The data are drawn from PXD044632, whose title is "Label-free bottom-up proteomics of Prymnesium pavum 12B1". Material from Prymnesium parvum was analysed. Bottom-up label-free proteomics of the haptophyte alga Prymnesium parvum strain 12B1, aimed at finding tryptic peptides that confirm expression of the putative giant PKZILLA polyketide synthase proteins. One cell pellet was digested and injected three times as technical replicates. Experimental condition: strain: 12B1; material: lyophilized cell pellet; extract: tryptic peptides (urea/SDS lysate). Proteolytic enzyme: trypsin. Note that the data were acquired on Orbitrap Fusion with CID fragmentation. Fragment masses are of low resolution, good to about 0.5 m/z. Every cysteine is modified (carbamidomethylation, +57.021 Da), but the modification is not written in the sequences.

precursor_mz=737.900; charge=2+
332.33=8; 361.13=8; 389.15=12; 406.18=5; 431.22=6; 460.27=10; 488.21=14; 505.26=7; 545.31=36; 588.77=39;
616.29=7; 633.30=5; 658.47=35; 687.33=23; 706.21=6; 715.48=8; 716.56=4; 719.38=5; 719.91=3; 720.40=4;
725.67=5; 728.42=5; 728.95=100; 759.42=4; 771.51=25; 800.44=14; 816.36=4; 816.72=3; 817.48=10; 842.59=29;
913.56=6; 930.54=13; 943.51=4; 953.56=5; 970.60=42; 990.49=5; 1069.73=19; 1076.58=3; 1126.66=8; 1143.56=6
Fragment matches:
332.33: y3 +NAK
431.22: y4 +V
545.31: y5 +N
658.47: y6 +I
771.51: y7 +L
842.59: y8 +A
970.60: y9 +Q
1069.73: y10 +V
406.18: b4
505.26: b5 +V
633.30: b6 +Q
817.48: b8 +AL
930.54: b9 +I
1143.56: b11 +NV
953.56: y9-17
389.15: b4-17
488.21: b5-17
616.29: b6-17
687.33: b7-17
800.44: b8-17
913.56: b9-17
1126.66: b11-17
728.95: precursor-18(2+)
Potential peptides:
#1 QGGYVQALINVNAK, firm
Calculated mass: 1473.7940 Da
Share of listed intensity explained: 79%
Bond coverage: 8 of 13
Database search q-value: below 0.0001
Source protein: Uncharacterized protein (AB1Y20_015490, A0AB34K346)
Protein's organism: Prymnesium parvum
Neutral mass: 1473.785 Da
Residues whose order the peaks leave open: Q1-Y4, N12-K14